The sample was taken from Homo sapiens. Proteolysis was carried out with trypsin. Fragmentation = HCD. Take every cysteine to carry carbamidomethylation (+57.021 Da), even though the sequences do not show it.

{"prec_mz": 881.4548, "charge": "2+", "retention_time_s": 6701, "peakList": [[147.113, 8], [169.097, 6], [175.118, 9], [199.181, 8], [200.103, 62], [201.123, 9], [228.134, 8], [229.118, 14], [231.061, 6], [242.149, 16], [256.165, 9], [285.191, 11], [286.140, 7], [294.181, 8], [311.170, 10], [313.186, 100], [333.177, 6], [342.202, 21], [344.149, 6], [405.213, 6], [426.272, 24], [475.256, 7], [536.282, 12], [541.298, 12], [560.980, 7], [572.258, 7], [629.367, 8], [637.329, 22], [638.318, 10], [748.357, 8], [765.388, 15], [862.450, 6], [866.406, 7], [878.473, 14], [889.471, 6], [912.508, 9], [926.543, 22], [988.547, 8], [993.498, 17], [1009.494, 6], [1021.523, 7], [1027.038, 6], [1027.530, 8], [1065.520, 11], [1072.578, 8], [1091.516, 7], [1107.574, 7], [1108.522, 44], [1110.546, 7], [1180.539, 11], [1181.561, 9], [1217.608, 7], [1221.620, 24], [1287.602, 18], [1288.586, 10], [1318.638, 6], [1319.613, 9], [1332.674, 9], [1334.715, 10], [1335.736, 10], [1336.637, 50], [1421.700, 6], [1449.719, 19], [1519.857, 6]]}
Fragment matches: 147.11 y_1 +K, 294.18 y_2 +F, 536.28 y_4 +NQ, 637.33 y_5 +T, 765.39 y_6 +Q, 878.47 y_7 +L, 993.50 y_8 +D, 1108.52 y_9 +D, 1221.62 y_10 +I, 1336.64 y_11 +D, 1449.72 y_12 +L, 200.10 b_2 +[Carbamyl]-GV, 313.19 b_3 +L, 426.27 b_4 +L, 541.30 b_5 +D, 405.21 y_3-NH3, 748.36 y_6-NH3, 1319.61 y_11-NH3, 1107.57 b_10-H2O, 285.19 a_3, 201.12 internal LD-CO, 229.12 internal LD, 231.06 internal DD, 242.15 internal LQ, 342.20 internal LLD
First choice: [Carbamyl]-GVLLDIDDLQTNQFK
Probability: 0.99
Other possibilities: n/a
PTMs: carbamylation on the N-terminus
Elemental formula: C77H124N20O27
Theoretical neutral mass: 1760.8945 Da
Precursor error: +0.3 ppm
Share of listed intensity explained: 62%
Bonds covered: 12 of 14
Source protein: Ras GTPase-activating-like protein IQGAP2 (IQGAP2, Q13576)
Species: Homo sapiens
Precursor neutral mass: 1760.895 Da